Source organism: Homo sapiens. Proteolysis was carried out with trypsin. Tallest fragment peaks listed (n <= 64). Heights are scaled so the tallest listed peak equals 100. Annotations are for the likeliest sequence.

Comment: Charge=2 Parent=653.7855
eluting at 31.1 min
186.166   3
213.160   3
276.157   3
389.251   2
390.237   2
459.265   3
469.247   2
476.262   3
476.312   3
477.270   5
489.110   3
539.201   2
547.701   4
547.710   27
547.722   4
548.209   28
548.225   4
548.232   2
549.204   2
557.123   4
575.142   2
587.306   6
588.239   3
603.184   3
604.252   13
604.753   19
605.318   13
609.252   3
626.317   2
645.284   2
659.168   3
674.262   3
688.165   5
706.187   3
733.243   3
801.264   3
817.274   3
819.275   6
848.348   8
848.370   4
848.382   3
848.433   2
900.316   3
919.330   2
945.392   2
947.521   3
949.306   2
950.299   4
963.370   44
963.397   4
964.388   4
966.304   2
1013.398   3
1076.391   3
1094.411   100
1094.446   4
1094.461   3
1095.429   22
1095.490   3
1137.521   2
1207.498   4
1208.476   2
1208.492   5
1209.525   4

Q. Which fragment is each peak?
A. 276.157 (y2), 605.318 (y5), 848.348 (y6), 963.370 (y7), 1094.411 (y8), 547.710 (y8^2), 1207.498 (y9), 604.252 (y9^2), 213.160 (b2), 587.306 (y5-H2O), 539.201 (y8-NH3^2), 900.316 (b7-H2O), 1013.398 (b8-H2O), 575.142 (internal-DY(ph)ES), 548.209 (y8^2+i), 604.753 (y9^2+i), 1208.492 (y9+i)

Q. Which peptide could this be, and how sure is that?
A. VIMDY(ph)ESLEK [99%]

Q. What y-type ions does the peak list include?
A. y2, y5, y6, y7, y8 and y9.

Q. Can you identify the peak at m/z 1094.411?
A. m/z 1094.411, ion y8, the last 8 residues (MDYESLEK), charge 1+.

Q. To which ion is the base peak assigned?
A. m/z 1094.411 corresponds to y8, i.e. the last 8 residues (MDYESLEK), charge 1+.

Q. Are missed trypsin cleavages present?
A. It has none.